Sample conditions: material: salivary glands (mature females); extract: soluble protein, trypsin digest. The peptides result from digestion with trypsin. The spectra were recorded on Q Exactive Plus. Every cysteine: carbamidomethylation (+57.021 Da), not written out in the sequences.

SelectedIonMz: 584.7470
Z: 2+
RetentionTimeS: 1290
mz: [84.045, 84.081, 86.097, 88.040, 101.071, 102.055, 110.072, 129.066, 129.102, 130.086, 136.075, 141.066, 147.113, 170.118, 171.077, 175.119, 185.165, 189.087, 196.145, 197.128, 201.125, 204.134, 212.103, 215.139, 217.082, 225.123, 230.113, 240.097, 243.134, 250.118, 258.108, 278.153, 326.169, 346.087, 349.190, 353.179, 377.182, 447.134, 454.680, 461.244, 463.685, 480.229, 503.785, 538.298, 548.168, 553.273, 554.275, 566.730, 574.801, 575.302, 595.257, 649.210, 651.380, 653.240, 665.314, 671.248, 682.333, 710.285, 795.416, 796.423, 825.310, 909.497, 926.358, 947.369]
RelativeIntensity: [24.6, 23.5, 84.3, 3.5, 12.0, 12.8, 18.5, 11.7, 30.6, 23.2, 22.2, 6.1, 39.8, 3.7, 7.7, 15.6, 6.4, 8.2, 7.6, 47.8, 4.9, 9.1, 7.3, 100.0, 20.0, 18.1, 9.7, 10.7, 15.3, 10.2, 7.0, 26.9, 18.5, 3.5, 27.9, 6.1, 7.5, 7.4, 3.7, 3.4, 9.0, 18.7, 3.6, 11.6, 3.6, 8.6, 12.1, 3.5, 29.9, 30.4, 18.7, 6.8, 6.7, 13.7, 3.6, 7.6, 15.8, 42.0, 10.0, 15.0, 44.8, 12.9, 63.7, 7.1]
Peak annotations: 147.113 -> y1+ | 278.153 -> y2+ | 349.190 -> y3+ | 480.229 -> y4+ | 595.257 -> y5+ | 710.285 -> y6+ | 825.310 -> y7+ | 926.358 -> y8+ | 463.685 -> y8++ | 243.134 -> b2+ | 129.102 -> y1-H2O+ | 130.086 -> y1-NH3+ | 454.680 -> y8-H2O++ | 225.123 -> b2-H2O+ | 326.169 -> b3-H2O+ | 671.248 -> b6-H2O+ | 102.055 -> a1+ | 215.139 -> a2+ | 189.087 -> internal-TD-CO | 217.082 -> internal-TD | 346.087 -> internal-DDD | 447.134 -> internal-TDDD | 84.045 -> immonium E-H2O | 84.081 -> immonium K-NH3 | 86.097 -> immonium L/I | 88.040 -> immonium D
Peptide: ELTDDDMAMK (99%)
Monoisotopic mass: 1167.4788 Da
Matched intensity: 62%
Bond coverage: 8 of 9
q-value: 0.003
Order taken from the database: E1-L2